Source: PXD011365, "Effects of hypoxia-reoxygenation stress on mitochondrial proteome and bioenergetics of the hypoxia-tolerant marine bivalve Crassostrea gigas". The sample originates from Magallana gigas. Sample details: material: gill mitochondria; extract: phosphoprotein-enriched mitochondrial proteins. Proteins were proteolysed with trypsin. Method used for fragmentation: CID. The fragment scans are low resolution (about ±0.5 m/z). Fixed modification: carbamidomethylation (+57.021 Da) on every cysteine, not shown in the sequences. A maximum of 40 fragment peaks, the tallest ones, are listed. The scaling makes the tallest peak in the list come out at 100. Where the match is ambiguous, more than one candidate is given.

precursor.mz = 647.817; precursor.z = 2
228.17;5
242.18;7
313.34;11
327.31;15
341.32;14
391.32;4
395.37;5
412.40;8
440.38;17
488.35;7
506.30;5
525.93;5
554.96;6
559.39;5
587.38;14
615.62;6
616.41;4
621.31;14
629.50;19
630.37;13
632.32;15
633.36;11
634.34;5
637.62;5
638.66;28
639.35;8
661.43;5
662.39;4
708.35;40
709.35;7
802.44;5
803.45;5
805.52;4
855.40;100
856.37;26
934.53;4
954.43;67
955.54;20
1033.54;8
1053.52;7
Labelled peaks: 242.18 (b3) | 313.34 (a4) | 341.32 (b4) | 391.32 (y3) | 412.40 (a5) | 440.38 (b5) | 488.35 (y4-H2O) | 506.30 (y4) | 559.39 (a6) | 587.38 (b6) | 621.31 (y5) | 638.66 (prec-H2O^2) | 708.35 (y6) | 709.35 (y6 isotope) | 855.40 (y7) | 856.37 (y7 isotope) | 954.43 (y8) | 955.54 (y8 isotope) | 1053.52 (y9)
Match: IGAVVFSDDSER (confident, 99%)
PTMs: none; Elemental formula: C55H87N15O21; Matched intensity: 72%; Observed mass: 1293.619 Da